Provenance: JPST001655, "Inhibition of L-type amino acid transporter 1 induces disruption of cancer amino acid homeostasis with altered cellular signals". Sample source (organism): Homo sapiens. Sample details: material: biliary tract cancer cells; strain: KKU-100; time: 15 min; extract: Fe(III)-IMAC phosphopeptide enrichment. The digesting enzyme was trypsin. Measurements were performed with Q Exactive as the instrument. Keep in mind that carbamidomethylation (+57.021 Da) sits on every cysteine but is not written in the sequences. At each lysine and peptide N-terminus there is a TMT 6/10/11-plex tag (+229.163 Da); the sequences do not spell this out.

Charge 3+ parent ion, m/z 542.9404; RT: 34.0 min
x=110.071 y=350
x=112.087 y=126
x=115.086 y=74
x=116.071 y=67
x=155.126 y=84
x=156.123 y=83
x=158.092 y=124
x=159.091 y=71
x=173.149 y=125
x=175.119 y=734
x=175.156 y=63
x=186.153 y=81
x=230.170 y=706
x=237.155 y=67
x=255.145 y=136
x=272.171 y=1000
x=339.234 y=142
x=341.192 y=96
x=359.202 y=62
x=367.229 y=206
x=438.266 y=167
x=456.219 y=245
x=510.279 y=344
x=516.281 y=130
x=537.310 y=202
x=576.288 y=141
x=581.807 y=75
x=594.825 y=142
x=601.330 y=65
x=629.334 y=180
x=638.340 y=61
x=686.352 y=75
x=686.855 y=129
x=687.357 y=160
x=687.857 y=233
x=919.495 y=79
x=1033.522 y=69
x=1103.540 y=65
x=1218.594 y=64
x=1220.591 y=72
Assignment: HAYKDDS(ph)PR [0.99]
Calculated mass: 1625.7969 Da
Mass error: +1.5 ppm
Share of listed intensity explained: 71%
Backbone bonds with an ion: 7 of 8
Protein match: A-kinase anchor protein 17A (AKAP17A, Q02040)
Species: Homo sapiens
Measured neutral mass: 1625.799 Da
Order taken from the database: K4-D5
What each peak is:
mz,ion
110.071,H immonium
112.087,R-NH3 immonium
158.092,y1-NH3
175.119,y1
230.170,intact tag
255.145,y2-NH3
272.171,y2
339.234,a1
341.192,y3-H3PO4
367.229,b1
438.266,b2
456.219,y4-H3PO4
510.279,p-H3PO4^3+
537.310,b5^2+
581.807,y8-H3PO4^2+
594.825,b6^2+
601.330,b3
629.334,b7-H3PO4^2+